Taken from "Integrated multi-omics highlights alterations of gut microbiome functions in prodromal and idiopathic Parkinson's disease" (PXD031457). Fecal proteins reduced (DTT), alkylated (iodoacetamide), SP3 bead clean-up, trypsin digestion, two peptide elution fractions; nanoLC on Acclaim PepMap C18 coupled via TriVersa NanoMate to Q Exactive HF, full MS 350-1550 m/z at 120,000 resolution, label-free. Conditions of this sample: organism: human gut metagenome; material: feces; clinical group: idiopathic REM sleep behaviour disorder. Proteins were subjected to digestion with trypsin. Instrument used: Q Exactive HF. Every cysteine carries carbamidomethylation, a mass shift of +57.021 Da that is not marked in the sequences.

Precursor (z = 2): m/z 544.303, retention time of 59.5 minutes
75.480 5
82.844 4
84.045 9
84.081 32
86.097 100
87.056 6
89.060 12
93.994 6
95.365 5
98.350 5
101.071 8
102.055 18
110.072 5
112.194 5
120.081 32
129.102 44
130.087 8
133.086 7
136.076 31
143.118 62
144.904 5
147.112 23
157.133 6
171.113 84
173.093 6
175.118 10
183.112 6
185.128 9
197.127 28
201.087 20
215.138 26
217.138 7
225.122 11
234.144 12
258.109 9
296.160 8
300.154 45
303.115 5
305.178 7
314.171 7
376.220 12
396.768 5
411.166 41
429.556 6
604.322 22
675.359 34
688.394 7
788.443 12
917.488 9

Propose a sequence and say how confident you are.
VAEIALDAASK
Estimated confidence: 99%

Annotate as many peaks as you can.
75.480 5 none
82.844 4 none
84.045 9 immonium E-H2O
84.081 32 immonium K-NH3
86.097 100 immonium L/I
87.056 6 none
89.060 12 none
93.994 6 none
95.365 5 none
98.350 5 none
101.071 8 none
102.055 18 immonium E
110.072 5 none
112.194 5 none
120.081 32 none
129.102 44 y1-H2O
130.087 8 y1-NH3
133.086 7 none
136.076 31 none
143.118 62 a2
144.904 5 none
147.112 23 y1
157.133 6 IA-CO internal
171.113 84 b2
173.093 6 AE-CO internal
175.118 10 none
183.112 6 none
185.128 9 IA internal
197.127 28 none
201.087 20 AE internal
215.138 26 none
217.138 7 none
225.122 11 none
234.144 12 y2
258.109 9 DAA internal
296.160 8 AEI-H2O internal
300.154 45 b3
303.115 5 none
305.178 7 y3
314.171 7 AEI internal
376.220 12 y4
396.768 5 none
411.166 41 none
429.556 6 none
604.322 22 y6
675.359 34 y7
688.394 7 none
788.443 12 y8
917.488 9 y9